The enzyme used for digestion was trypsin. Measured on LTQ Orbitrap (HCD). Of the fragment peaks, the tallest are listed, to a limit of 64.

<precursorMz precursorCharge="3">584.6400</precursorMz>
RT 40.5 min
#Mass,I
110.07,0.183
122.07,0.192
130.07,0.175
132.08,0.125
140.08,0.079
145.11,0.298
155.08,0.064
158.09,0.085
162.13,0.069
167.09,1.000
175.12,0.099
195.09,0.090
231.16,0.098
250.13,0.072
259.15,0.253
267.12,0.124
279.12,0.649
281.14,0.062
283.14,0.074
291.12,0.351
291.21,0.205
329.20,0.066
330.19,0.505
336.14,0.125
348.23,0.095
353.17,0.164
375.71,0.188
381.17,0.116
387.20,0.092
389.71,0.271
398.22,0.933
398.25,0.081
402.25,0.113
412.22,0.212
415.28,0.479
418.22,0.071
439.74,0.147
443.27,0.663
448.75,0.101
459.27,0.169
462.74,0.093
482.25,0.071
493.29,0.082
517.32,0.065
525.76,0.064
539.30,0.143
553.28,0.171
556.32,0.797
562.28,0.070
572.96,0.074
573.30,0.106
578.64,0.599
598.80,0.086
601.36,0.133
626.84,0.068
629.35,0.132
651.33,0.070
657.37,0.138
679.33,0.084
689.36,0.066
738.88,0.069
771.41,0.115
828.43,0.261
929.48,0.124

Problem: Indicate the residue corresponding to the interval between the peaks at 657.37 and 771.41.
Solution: The interval measures 114.04 and matches asparagine (N), residue mass 114.04.

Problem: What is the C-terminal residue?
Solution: Arginine [R].

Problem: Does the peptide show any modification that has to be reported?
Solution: Yes. To be listed: an iTRAQ 4-plex tag on the N-terminus and carbamidomethylation on H5.

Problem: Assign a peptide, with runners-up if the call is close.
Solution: (itraq4)-NALWH(cam)TGNTPGQVR, probability 0.90

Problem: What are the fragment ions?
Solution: 110.07 (imm(H)); 145.11 (whole tag); 155.08 (internal PG); 158.09 (y1-17); 175.12 (y1); 231.16 (a1); 259.15 (b1); 283.14 (internal PGQ); 330.19 (b2); 353.17 (internal WH(cam)-28); 381.17 (internal WH(cam)); 402.25 (y3); 412.22 (b5(2+)); 415.28 (a3); 443.27 (b3); 459.27 (y4); 462.74 (b6(2+)); 482.25 (b7-18(2+)); 539.30 (y5-17); 553.28 (y10-18(2+)); 556.32 (y5); 562.28 (y10(2+)); 578.64 (precursor-18(3+)); 598.80 (b9(2+)); 601.36 (a4); 629.35 (b4); 657.37 (y6); 771.41 (y7); 828.43 (y8); 929.48 (y9)

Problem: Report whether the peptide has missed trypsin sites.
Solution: Zero missed sites.